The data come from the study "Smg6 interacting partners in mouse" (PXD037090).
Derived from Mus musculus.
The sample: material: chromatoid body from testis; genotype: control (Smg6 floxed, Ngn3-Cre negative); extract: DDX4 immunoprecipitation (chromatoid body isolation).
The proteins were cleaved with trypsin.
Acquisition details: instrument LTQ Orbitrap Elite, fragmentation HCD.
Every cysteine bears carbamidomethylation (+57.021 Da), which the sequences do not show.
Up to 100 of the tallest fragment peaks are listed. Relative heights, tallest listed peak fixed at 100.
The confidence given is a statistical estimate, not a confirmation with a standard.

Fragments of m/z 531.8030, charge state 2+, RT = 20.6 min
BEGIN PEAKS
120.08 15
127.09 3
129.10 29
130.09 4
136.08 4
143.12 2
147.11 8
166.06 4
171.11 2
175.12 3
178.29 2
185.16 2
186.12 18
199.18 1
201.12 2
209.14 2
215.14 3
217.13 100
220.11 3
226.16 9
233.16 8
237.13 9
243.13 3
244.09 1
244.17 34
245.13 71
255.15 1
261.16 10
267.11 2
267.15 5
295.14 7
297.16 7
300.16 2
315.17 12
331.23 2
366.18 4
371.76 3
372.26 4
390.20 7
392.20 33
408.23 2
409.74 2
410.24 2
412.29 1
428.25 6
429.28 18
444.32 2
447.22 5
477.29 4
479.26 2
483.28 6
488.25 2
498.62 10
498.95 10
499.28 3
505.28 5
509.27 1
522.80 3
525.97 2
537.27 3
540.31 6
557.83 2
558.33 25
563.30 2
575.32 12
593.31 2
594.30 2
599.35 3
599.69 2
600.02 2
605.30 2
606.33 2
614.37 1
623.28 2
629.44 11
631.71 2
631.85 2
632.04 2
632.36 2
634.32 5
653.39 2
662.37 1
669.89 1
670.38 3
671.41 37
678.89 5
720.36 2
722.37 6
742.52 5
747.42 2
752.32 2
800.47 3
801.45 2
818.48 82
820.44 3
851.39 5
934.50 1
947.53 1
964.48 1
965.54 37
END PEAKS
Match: PFFLEGKPK [firm]
Mods: none
Molecular formula: C53H79N11O12
Calculated monoisotopic mass: 1061.5910 Da
Share of listed intensity explained: 78%
Cleavages seen: 8 of 8
Source protein: Tudor domain-containing protein 7 (Tdrd7, Q8K1H1)
Species: Mus musculus
Termini: one end was not made by the enzyme
Labelled peaks: {"120.08": "immonium F", "129.10": "y1-H2O", "130.09": "y1-NH3", "147.11": "y1", "186.12": "int. GK", "215.14": "int. LE-CO", "217.13": "a2", "226.16": "y2-H2O", "233.16": "int. FL-CO", "243.13": "int. LE", "244.17": "y2", "245.13": "b2", "261.16": "int. FL", "267.15": "int. FF-CO", "295.14": "int. FF", "297.16": "int. EGK-H2O", "300.16": "int. LEG", "315.17": "int. EGK", "372.26": "y3", "390.20": "int. FLE", "392.20": "b3", "408.23": "int. FFL", "409.74": "y7++", "428.25": "int. LEGK", "429.28": "y4", "447.22": "int. FLEG", "477.29": "a4", "483.28": "y8++", "505.28": "b4", "522.80": "p-H2O++", "537.27": "int. FFLE", "540.31": "y5-H2O", "558.33": "y5", "606.33": "a5", "634.32": "b5", "653.39": "y6-H2O", "671.41": "y6", "800.47": "y7-H2O", "801.45": "y7-NH3", "818.48": "y7", "947.53": "y8-H2O", "965.54": "y8"}